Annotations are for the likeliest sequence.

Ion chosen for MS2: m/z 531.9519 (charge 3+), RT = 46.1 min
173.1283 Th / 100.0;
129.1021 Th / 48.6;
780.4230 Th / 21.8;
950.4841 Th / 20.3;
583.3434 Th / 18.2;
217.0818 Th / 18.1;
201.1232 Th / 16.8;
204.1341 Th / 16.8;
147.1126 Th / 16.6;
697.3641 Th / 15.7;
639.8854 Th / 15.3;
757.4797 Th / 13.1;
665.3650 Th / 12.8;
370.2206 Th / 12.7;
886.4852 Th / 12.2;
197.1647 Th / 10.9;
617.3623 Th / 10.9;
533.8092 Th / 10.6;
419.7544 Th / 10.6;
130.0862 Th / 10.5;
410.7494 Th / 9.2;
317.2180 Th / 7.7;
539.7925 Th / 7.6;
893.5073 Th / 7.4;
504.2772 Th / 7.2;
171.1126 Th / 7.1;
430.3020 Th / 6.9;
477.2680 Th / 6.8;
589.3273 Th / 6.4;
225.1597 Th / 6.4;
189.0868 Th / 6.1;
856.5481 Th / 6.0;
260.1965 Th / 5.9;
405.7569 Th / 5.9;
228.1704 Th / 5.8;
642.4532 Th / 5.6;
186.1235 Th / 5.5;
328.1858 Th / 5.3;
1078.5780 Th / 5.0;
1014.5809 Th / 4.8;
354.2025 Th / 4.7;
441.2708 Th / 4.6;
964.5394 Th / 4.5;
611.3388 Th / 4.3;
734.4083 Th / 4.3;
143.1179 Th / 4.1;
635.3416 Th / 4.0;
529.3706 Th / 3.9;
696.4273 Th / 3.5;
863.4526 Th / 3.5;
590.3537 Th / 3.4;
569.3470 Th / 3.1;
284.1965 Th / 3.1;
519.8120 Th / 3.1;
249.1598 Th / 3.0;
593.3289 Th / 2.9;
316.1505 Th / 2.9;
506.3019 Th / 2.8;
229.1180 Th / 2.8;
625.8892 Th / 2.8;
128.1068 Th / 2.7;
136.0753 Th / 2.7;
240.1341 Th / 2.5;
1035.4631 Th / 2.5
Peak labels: [(129.1021, "y1-H2O"), (130.0862, "y1-NH3"), (147.1126, "y1"), (173.1283, "a2"), (201.1232, "b2"), (260.1965, "y2"), (316.1505, "int SEV"), (506.3019, "y4"), (539.7925, "y9++"), (589.3273, "y10++"), (635.3416, "y5"), (665.3650, "y12-CH4SO++"), (697.3641, "y12++"), (734.4083, "y6"), (863.4526, "y7"), (886.4852, "y8-CH4SO"), (950.4841, "y8"), (1014.5809, "y9-CH4SO"), (1078.5780, "y9")]
Possible identities:
1. SLSEVKSEVEM[Oxidation]VIK: confident
Mods: oxidation on M11
Monoisotopic mass: 1592.8331 Da
Precursor mass error: +0.5 ppm
Cleavages seen: 10 of 13
Protein: Dystrophin (DMD, P11532)
Protein's organism: Homo sapiens
Observed mass: 1592.834 Da
Probably co-isolated: VAIYLSERL (2+, m/z 532.31): b2 171.1126, b3 284.1965, y4 504.2772, y5 617.3623, y6 780.4230, y7 893.5073, y8 964.5394

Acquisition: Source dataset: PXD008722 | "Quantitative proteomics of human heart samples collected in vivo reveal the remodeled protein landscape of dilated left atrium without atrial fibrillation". Source species: Homo sapiens. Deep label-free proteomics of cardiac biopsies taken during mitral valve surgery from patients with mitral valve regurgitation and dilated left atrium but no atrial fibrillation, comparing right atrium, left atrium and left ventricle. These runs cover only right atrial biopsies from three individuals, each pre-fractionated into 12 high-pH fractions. Conditions of this sample: material: right atrium biopsy; clinical group: mitral valve regurgitation; fraction: 10. The protease used was trypsin. Instrument: Q Exactive; fragmentation: HCD.